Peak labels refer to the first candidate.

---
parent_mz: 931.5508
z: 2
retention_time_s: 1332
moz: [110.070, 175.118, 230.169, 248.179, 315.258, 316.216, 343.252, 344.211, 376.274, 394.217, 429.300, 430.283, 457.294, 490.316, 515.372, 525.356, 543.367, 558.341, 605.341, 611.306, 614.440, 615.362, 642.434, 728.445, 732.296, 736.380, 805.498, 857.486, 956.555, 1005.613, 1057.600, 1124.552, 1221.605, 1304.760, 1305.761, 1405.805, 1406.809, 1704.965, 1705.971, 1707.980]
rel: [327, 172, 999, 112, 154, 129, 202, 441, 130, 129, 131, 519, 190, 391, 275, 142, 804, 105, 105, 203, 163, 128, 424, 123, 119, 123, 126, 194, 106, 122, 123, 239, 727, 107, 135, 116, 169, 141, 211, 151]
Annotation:
- intact tag, 230.169
- b1, 344.211
- immonium H, 110.070
- b6, 857.486
- b2, 457.294
- y1, 175.118
- y13 isotope, 1406.809
- y12 isotope, 1305.761
- a2, 429.300
- a1, 316.216
- y3-NH3, 394.217
- b4, 615.362
- y7, 805.498
- b8, 1057.600
- b5, 728.445
- y9, 1005.613
- y13, 1405.805
- y12, 1304.760
- b7, 956.555
- b3, 558.341
Matches: {"[+229.1629]-NLTGLEVTPALLHVR": 0.99}
Elemental formula: C81[13C]4H145N22[15N]O23
Calculated mass: 1861.0988 Da
Precursor mass error: -6.3 ppm
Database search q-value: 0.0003
Order not fixed by the main ion series: P9-V14

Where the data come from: The digesting enzyme was trypsin. The peptide ions were fragmented by HCD.